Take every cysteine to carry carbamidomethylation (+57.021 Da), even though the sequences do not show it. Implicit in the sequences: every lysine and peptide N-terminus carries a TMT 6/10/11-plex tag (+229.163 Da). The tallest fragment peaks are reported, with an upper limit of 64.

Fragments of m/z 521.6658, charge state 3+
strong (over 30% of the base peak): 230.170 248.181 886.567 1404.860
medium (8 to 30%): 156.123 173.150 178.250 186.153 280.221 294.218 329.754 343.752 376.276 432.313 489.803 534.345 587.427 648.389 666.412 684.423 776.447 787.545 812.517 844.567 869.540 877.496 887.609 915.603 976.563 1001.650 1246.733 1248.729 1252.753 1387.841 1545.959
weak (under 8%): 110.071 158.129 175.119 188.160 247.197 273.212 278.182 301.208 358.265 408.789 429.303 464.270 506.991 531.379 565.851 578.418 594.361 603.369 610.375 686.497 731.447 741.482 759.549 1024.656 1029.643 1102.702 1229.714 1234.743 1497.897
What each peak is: [(230.170, "whole tag"), (294.218, "b1^2+"), (343.752, "b2^2+"), (358.265, "y1-18"), (376.276, "y1"), (534.345, "y3"), (565.851, "b7^2+"), (587.427, "b1"), (594.361, "b8^2+"), (648.389, "y4"), (686.497, "b2"), (759.549, "a3"), (776.447, "y6"), (787.545, "b3"), (844.567, "b4"), (877.496, "y7"), (887.609, "a5"), (915.603, "b5"), (976.563, "y8"), (1001.650, "a6"), (1029.643, "b6")]
Peptide candidates:
#1 KVTGANTGK (99%)
Precursor error: -0.3 ppm | Explained intensity: 40% | Bonds covered: 8 of 8

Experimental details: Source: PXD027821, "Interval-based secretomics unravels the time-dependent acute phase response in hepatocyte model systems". In terms of species, the sample is from Homo sapiens. Sample details: material: secretome (cell culture supernatant). Enzyme used for proteolysis: trypsin. The measurements were made on Q Exactive.